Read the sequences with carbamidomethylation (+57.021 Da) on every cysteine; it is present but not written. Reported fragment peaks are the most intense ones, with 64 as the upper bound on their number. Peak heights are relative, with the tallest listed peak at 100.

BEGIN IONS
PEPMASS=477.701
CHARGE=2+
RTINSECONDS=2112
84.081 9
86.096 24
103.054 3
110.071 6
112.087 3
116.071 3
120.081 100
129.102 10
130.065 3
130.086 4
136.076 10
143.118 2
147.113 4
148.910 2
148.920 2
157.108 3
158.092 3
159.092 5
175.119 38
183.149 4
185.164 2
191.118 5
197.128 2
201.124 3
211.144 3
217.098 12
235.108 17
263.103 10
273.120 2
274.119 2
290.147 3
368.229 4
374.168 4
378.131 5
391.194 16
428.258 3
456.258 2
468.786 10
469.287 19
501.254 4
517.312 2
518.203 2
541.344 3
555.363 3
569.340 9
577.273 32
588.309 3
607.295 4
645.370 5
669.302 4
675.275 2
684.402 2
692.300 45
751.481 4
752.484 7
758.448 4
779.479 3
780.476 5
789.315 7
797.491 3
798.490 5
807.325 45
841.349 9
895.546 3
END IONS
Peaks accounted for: 175.119 y1 +R; 290.147 y2 +D; 391.194 y3 +T; 577.273 y4 +W; 692.300 y5 +D; 807.325 y6 +D; 263.103 b2 +FD; 378.131 b3 +D; 157.108 y1-H2O; 158.092 y1-NH3; 273.120 y2-NH3; 374.168 y3-NH3; 675.275 y5-NH3; 789.315 y6-H2O; 235.108 a2; 112.087 R-NH3 immonium; 120.081 F immonium; 159.092 W immonium
Peptide matches:
1) FDDWTDR	firm
Elemental formula: C42H55N11O15; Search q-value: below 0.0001; Measured neutral mass: 953.387 Da; Stretches of unproven order: none
Probably co-isolated: RLEGLPLR, 2+, precursor 477.30. Ions: 456.258 b4; 555.363 y5; 569.340 b5; 684.402 y6; 779.479 b7; 797.491 y7

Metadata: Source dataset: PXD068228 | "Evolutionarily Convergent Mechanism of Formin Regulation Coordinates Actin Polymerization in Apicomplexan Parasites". Sample species: Toxoplasma gondii ME49. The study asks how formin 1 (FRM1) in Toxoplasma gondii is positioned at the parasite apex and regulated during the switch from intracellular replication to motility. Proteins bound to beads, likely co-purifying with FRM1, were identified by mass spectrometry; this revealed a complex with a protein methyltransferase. Conditions of this sample: strain: ME49; extract: in-gel tryptic digest. Protease for the digest: trypsin. Run on Orbitrap Eclipse.